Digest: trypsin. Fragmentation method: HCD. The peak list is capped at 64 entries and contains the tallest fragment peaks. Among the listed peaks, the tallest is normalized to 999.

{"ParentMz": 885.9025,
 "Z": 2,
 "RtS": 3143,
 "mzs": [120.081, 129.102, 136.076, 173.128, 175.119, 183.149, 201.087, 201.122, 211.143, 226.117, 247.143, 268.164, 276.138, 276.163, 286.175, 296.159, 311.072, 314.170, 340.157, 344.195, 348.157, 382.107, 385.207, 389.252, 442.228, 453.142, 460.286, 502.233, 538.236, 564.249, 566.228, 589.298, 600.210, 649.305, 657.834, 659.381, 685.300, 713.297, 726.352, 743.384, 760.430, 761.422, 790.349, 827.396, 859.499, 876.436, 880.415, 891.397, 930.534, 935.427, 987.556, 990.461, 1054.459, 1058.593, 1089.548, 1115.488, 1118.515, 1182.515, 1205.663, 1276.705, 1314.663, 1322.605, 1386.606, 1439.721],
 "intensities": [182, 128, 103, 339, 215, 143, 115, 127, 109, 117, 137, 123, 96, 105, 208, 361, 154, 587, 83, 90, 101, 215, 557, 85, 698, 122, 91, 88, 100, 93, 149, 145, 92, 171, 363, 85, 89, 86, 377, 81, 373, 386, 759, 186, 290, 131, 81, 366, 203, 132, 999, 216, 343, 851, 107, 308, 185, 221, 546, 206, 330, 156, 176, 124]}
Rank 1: [+42.0106]-ASLAGFQYTPENM[+15.9949]QR
Probability: 0.45
Runners-up: [+42.0106]-ASIAGFQYTPENM[+15.9949]QR (confidence 0.45)
I/L variants: identical fragment masses.
Annotated peaks under the best match: 120.08 -> F immonium, 136.08 -> Y immonium, 175.12 -> y1, 201.09 -> b2, 286.18 -> a3, 296.16 -> b3-18, 314.17 -> b3, 385.21 -> b4, 442.23 -> b5, 564.25 -> y4, 589.30 -> b6, 685.30 -> y11-17^2, 726.35 -> y6-64, 790.35 -> y6, 827.40 -> y7-64, 880.42 -> b8, 891.40 -> y7, 990.46 -> y8-64, 1054.46 -> y8, 1118.52 -> y9-64, 1182.52 -> y9, 1322.61 -> y11-64, 1386.61 -> y11